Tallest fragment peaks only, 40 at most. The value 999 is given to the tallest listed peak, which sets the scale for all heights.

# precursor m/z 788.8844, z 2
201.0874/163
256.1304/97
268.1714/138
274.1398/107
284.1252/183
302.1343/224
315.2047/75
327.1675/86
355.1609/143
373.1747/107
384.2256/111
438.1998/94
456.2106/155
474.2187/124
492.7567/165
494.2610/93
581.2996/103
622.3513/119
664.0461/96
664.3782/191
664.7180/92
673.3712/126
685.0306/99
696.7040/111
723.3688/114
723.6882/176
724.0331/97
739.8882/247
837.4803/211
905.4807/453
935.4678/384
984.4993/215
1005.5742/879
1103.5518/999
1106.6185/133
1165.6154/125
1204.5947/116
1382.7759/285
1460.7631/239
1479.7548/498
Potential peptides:
1. AETATPAPVEKS(ph)PAK (prob. 0.99)
Modified residues: phosphorylation on S12 | Monoisotopic mass: 1575.7546 Da | Precursor mass error: -0.2 ppm | Explained intensity: 54% | Bonds covered: 6 of 14 | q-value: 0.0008 | From protein: Histone H1.5 (H1-5, P16401) | Location: 7-21 | Cleavage: one end was not made by the enzyme | Order not fixed by the main ion series: A1-E2, P6-A7, P8-S12, P13-K15
Fragment annotation:
201.0874/163 "b(2)"
256.1304/97 "n/a"
268.1714/138 "n/a"
274.1398/107 "a(3)"
284.1252/183 "b(3)-H2O"
302.1343/224 "b(3)"
315.2047/75 "y(3)"
327.1675/86 "n/a"
355.1609/143 "b(4)-H2O"
373.1747/107 "b(4)"
384.2256/111 "y(4)-H3PO4"
438.1998/94 "n/a"
456.2106/155 "b(5)-H2O"
474.2187/124 "b(5)"
492.7567/165 "n/a"
494.2610/93 "PAPVE internal"
581.2996/103 "n/a"
622.3513/119 "n/a"
664.0461/96 "n/a"
664.3782/191 "n/a"
664.7180/92 "n/a"
673.3712/126 "n/a"
685.0306/99 "n/a"
696.7040/111 "n/a"
723.3688/114 "n/a"
723.6882/176 "n/a"
724.0331/97 "n/a"
739.8882/247 "precursor-H3PO4++"
837.4803/211 "y(8)-H3PO4"
905.4807/453 "n/a"
935.4678/384 "y(8)"
984.4993/215 "n/a"
1005.5742/879 "y(10)-H3PO4"
1103.5518/999 "y(10)"
1106.6185/133 "y(11)-H3PO4"
1165.6154/125 "n/a"
1204.5947/116 "y(11)"
1382.7759/285 "n/a"
1460.7631/239 "n/a"
1479.7548/498 "n/a"

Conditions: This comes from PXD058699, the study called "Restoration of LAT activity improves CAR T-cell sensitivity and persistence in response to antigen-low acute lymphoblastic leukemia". The material is from Homo sapiens. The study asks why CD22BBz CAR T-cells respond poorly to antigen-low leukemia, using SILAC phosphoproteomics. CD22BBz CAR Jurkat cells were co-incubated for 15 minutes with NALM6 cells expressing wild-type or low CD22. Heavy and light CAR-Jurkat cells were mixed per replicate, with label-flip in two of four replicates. For digestion, trypsin was used. Instrument | Q Exactive HF-X. The peak lists were processed by MaxQuant, which moves fragments of known charge to their 1+ m/z.